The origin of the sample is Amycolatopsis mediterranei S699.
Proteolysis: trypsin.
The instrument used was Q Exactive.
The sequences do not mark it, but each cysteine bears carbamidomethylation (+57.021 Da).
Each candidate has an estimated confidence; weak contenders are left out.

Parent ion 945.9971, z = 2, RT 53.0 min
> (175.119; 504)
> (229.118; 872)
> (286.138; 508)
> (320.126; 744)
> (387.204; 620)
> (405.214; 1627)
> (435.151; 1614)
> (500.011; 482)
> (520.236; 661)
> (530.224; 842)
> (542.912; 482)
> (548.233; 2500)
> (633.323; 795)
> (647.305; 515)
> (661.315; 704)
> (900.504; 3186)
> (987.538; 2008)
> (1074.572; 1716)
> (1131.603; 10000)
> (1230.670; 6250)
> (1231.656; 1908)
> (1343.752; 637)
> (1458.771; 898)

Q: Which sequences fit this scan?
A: LDGFDIVGSSPESLVTVR [confident, 99%]

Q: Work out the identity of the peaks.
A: 175.119: y_1, 229.118: b_2, 286.138: b_3, 435.151: int. DGFD, 520.236: a_5, 530.224: b_5-18, 548.233: b_5, 633.323: a_6, 661.315: b_6, 900.504: y_8, 987.538: y_9, 1074.572: y_10, 1131.603: y_11, 1230.670: y_12, 1343.752: y_13, 1458.771: y_14